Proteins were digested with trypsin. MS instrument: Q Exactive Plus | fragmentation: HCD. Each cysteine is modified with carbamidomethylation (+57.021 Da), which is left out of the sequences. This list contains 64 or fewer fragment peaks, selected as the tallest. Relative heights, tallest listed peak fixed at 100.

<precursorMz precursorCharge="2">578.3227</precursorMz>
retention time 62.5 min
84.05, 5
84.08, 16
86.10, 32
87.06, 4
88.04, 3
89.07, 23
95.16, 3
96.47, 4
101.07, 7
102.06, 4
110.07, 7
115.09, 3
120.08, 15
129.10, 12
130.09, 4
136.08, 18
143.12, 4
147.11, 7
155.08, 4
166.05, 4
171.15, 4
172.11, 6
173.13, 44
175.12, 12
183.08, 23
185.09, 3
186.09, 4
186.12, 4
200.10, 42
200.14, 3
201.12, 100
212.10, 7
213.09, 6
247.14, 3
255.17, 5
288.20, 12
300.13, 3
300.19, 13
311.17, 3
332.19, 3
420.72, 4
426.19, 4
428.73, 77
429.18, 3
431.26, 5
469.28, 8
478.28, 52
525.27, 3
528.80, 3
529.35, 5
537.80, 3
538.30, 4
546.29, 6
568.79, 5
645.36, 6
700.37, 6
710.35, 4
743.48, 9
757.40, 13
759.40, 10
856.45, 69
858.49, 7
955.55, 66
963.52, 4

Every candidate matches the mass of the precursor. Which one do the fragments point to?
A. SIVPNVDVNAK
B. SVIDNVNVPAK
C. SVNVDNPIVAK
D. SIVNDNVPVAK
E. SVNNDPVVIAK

Which one? A, SIVPNVDVNAK. For the b and y ions, the match counts are 10 for A, 4 for B, 1 for C, 5 for D and 1 for E.

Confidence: 0.99
Marked peaks:
* 147.11 = y1
* 332.19 = y3
* 431.26 = y4
* 546.29 = y5
* 645.36 = y6
* 759.40 = y7
* 856.45 = y8
* 428.73 = y8^2
* 201.12 = b2
* 300.19 = b3
* 129.10 = y1-H2O
* 130.09 = y1-NH3
* 200.14 = y2-H2O
* 173.13 = a2
* 186.09 = internal NA
* 212.10 = internal PN
* 311.17 = internal VPN
* 525.27 = internal PNVDV
* 84.08 = imm(K-NH3)
* 86.10 = imm(L/I)
* 87.06 = imm(N)
* 88.04 = imm(D)